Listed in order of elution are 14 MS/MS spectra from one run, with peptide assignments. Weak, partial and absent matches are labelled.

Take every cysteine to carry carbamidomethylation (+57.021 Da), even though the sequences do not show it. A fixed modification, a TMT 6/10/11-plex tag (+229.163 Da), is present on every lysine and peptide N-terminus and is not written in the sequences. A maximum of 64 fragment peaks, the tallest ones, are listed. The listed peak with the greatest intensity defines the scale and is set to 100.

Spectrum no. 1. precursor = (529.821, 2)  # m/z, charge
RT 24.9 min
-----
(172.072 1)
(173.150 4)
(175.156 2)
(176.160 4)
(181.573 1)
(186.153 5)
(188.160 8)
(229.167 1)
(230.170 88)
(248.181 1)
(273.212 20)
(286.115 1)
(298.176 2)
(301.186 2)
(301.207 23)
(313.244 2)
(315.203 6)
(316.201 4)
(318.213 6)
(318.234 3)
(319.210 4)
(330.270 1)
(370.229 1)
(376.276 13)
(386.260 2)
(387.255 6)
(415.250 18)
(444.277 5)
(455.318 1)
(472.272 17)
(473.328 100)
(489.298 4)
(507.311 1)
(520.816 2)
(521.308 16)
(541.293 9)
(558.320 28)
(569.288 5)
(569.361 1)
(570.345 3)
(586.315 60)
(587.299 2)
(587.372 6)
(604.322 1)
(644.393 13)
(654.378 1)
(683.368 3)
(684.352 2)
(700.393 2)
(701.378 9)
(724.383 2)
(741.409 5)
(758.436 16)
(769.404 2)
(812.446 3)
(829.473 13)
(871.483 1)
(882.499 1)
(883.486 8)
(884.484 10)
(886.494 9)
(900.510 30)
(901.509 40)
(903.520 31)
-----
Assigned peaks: nothing assigned
What it could be: unknown
Measured neutral mass: 1057.627 Da

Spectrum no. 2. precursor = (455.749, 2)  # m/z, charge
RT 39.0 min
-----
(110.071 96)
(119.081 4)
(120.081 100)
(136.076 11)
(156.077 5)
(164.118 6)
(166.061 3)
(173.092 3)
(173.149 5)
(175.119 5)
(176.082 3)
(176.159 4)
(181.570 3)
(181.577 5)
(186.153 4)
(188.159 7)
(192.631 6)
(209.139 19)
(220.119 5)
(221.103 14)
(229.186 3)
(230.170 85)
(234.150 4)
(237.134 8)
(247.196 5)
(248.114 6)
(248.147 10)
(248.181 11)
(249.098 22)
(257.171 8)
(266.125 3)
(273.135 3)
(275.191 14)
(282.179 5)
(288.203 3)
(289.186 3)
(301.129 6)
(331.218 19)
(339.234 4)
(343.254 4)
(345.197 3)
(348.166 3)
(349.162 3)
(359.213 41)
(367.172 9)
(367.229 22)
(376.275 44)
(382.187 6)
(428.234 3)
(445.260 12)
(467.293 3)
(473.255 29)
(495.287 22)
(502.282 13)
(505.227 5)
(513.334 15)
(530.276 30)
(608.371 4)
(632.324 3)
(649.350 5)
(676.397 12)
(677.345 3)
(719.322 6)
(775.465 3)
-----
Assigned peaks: nothing assigned
What it could be: no confident match
Measured neutral mass: 909.483 Da

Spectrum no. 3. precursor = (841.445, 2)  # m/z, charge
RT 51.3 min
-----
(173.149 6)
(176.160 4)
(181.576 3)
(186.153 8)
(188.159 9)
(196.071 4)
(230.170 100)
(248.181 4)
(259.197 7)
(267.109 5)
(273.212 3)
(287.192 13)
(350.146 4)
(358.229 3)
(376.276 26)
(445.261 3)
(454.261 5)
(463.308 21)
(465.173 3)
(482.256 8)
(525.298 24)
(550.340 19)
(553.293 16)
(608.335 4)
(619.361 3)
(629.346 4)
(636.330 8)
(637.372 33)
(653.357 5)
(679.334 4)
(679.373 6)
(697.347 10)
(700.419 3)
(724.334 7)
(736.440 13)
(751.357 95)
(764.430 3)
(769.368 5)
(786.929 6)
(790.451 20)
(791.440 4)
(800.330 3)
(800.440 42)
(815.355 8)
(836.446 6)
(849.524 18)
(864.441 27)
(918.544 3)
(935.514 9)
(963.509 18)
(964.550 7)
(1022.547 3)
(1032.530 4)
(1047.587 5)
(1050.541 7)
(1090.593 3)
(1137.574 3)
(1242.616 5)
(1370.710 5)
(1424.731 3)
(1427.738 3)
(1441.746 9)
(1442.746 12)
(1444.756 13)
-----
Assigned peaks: nothing assigned
What it could be: no reliable match
Measured neutral mass: 1680.875 Da

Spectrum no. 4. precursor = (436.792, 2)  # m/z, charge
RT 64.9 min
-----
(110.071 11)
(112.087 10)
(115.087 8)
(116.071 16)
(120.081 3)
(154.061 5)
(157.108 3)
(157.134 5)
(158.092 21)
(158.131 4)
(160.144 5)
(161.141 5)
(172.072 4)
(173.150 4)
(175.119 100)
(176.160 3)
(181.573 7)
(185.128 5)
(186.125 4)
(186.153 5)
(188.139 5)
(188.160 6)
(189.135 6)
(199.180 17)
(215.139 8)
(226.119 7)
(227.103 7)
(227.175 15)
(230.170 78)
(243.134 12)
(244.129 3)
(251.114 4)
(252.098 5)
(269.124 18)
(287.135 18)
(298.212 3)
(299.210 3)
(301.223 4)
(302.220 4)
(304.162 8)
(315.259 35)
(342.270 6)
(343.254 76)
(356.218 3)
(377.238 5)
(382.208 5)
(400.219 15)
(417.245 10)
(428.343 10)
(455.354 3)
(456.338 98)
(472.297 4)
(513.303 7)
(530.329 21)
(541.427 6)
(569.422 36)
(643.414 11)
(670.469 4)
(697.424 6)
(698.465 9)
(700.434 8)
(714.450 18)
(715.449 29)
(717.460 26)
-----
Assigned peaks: nothing assigned
What it could be: unknown
Measured neutral mass: 871.569 Da

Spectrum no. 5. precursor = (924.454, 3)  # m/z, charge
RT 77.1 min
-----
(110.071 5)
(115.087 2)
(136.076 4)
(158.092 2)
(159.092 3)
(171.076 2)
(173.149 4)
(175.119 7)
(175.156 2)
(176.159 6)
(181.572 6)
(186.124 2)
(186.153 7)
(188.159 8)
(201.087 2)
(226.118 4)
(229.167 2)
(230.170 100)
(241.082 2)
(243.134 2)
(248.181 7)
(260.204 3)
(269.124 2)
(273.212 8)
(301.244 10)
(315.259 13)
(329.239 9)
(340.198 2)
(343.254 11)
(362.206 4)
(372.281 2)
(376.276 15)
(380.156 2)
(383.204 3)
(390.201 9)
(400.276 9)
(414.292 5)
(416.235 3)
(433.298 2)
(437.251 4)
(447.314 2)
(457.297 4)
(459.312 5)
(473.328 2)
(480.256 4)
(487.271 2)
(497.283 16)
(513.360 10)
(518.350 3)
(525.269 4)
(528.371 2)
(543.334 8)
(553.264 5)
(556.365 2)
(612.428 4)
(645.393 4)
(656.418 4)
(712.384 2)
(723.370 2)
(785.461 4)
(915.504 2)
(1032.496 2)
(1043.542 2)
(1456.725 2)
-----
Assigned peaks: 376.276 (y1), 343.254 (b1), 414.292 (b2), 543.334 (b3), 656.418 (b4), 785.461 (b5), 1043.542 (b7), 459.312 (y2-CH4SO), 645.393 (y3-CH4SO), 315.259 (a1), 159.092 (immonium W), 230.170 (intact tag)
What it could be:
  IAELEEERSQGSTSNSDWM[Oxidation]K - 0.80
Measured neutral mass: 2770.340 Da

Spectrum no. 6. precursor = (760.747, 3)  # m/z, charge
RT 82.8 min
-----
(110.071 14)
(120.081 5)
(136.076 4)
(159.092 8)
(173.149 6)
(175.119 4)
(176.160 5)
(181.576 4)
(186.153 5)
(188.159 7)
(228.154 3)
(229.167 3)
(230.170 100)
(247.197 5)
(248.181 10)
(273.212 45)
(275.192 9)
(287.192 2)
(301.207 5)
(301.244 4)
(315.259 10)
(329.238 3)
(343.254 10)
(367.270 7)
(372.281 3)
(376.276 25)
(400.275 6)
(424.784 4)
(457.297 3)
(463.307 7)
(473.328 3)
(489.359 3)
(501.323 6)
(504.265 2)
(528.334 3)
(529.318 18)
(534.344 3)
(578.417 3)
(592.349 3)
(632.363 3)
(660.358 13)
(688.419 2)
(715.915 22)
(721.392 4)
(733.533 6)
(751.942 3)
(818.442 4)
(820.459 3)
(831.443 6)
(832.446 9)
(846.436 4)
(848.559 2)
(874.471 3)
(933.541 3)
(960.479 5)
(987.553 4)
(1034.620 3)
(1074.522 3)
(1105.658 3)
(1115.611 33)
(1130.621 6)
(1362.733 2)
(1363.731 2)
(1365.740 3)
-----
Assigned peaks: nothing assigned
What it could be: none found
Measured neutral mass: 2279.219 Da

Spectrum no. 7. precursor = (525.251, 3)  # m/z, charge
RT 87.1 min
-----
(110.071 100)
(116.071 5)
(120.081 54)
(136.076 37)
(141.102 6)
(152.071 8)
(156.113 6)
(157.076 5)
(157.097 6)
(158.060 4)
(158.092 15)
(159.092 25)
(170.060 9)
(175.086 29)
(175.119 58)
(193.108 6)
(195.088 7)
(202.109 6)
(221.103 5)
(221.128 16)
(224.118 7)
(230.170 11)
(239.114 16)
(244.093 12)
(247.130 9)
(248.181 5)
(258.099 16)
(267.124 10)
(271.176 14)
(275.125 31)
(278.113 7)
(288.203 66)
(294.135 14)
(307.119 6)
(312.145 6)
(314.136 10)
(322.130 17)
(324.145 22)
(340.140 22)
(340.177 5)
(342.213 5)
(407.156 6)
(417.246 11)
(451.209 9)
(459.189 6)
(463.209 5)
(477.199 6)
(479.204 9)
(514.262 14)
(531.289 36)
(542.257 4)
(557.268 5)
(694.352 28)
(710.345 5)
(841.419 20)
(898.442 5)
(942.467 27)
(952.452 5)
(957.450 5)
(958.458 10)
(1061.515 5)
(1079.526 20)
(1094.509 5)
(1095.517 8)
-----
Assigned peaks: nothing assigned
What it could be: no reliable match
Measured neutral mass: 1572.731 Da

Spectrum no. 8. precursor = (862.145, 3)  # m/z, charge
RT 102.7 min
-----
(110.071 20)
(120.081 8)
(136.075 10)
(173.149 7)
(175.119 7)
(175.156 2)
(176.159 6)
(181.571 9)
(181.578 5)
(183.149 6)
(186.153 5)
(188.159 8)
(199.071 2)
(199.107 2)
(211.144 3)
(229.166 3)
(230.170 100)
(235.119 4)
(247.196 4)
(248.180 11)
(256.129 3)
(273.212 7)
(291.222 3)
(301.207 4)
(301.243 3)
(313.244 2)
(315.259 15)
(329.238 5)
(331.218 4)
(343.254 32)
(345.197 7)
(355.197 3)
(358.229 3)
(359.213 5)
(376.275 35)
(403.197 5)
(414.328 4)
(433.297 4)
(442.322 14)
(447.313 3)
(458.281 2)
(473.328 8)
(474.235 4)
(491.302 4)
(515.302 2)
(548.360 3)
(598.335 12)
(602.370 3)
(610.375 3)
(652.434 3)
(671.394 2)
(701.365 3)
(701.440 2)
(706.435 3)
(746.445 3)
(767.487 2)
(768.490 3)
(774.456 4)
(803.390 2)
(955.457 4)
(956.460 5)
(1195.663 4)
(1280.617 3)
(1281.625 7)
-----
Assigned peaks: nothing assigned
What it could be: unassigned
Measured neutral mass: 2583.413 Da

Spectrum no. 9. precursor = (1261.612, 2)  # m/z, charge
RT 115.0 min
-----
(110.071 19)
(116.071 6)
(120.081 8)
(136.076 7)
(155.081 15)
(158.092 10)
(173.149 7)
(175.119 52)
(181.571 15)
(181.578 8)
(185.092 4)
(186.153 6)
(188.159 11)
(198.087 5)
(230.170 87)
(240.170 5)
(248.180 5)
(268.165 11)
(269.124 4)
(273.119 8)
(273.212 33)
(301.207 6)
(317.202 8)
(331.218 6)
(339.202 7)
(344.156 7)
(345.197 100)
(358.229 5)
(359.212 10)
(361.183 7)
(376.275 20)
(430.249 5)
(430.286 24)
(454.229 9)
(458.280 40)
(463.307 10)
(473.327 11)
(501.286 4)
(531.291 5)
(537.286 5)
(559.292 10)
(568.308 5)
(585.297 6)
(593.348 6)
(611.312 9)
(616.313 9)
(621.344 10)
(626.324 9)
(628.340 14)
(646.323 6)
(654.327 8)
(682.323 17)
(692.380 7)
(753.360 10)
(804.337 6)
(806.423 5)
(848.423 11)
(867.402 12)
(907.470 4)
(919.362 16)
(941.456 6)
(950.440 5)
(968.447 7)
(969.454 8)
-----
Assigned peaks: nothing assigned
What it could be: unidentified
Measured neutral mass: 2521.209 Da

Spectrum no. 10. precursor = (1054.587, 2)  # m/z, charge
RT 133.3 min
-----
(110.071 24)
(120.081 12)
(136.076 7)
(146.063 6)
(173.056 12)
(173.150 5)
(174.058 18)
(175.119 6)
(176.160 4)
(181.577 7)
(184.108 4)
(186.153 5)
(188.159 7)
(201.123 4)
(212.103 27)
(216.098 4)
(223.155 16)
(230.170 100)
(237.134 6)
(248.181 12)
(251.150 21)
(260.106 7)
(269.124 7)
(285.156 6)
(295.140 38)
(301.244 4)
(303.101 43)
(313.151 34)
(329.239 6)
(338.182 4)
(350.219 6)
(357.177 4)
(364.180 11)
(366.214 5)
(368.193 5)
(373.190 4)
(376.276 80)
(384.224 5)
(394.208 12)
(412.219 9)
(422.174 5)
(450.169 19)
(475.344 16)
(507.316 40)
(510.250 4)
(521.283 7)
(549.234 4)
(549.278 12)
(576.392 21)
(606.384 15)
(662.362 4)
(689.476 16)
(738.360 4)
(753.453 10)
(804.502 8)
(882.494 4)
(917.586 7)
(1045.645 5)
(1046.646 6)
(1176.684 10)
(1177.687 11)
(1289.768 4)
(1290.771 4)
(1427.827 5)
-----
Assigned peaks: nothing assigned
What it could be: none found
Measured neutral mass: 2107.159 Da

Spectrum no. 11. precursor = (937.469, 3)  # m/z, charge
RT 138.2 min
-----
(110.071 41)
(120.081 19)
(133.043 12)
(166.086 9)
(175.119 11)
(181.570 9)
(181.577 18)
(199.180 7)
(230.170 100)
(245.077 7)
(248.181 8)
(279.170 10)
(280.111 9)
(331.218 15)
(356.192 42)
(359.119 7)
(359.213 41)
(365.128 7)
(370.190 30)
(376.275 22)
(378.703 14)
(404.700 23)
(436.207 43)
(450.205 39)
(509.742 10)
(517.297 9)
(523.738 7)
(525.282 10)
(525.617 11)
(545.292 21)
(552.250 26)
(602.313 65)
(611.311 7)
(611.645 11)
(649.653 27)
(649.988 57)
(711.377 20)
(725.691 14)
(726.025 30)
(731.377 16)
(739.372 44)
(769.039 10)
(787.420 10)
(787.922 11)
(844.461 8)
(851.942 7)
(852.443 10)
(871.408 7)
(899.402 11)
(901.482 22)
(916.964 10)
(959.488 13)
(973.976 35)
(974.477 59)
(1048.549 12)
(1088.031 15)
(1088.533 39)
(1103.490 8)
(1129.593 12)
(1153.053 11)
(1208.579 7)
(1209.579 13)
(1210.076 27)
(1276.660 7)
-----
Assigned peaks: nothing assigned
What it could be: unidentified
Measured neutral mass: 2809.385 Da

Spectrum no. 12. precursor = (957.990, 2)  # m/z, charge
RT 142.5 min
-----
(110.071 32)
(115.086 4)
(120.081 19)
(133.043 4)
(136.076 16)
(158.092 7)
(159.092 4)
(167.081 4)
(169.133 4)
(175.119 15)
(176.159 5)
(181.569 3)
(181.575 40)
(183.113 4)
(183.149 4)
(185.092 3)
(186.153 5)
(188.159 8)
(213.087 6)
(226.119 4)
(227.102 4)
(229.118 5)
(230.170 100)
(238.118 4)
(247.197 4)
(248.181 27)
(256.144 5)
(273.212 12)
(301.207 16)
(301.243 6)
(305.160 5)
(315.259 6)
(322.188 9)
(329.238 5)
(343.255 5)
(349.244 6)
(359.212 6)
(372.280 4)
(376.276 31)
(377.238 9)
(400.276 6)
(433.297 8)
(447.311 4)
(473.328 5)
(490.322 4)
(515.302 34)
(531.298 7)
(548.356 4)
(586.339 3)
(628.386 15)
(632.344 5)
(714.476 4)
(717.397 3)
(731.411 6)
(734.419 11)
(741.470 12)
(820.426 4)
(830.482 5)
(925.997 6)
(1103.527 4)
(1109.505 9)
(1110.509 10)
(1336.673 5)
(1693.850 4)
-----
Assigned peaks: nothing assigned
What it could be: none found
Measured neutral mass: 1913.965 Da

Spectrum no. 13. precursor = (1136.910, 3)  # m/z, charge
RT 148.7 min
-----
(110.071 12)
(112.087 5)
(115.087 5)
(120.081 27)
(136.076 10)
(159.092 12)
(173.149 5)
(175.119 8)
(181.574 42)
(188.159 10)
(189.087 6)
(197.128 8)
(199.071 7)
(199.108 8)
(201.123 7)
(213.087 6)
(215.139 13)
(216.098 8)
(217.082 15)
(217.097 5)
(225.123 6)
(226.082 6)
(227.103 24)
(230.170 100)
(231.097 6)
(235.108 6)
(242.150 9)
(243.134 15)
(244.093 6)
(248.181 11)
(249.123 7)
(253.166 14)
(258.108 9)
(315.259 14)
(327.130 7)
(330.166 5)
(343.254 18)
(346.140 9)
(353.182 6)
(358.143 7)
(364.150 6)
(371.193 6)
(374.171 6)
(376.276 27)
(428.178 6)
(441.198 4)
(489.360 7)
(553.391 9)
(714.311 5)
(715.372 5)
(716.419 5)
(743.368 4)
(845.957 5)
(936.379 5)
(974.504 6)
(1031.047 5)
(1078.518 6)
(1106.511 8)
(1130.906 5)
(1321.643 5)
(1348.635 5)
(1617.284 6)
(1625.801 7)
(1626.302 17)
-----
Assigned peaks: nothing assigned
What it could be: none found
Measured neutral mass: 3407.708 Da

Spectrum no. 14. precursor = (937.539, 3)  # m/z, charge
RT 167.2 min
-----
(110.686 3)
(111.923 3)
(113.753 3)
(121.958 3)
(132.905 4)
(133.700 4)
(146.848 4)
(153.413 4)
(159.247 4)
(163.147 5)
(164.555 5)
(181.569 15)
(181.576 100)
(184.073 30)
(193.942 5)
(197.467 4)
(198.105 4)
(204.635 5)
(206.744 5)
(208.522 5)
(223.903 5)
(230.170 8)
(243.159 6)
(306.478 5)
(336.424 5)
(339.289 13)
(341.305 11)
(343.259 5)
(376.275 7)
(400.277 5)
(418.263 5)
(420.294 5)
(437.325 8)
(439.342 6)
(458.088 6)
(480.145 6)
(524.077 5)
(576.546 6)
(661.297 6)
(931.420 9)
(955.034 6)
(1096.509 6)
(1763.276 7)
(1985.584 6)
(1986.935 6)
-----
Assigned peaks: nothing assigned
What it could be: unknown
Measured neutral mass: 2809.595 Da

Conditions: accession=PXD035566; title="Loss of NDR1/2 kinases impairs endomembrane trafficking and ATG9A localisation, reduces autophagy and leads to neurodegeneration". The biological material was derived from Mus musculus. Recorded for this sample: strain: C57BL/6J background; material: hippocampus; time: postnatal day 20; extract: total proteome (phospho-enrichment flow-through), high-pH reversed-phase fraction; tmt mix: 5 control and 5 Ndr1/2 double knockout hippocampi; fraction: high-pH fraction 4. Enzymatic digestion was performed using trypsin. Recorded with HCD fragmentation (instrument: Orbitrap Eclipse).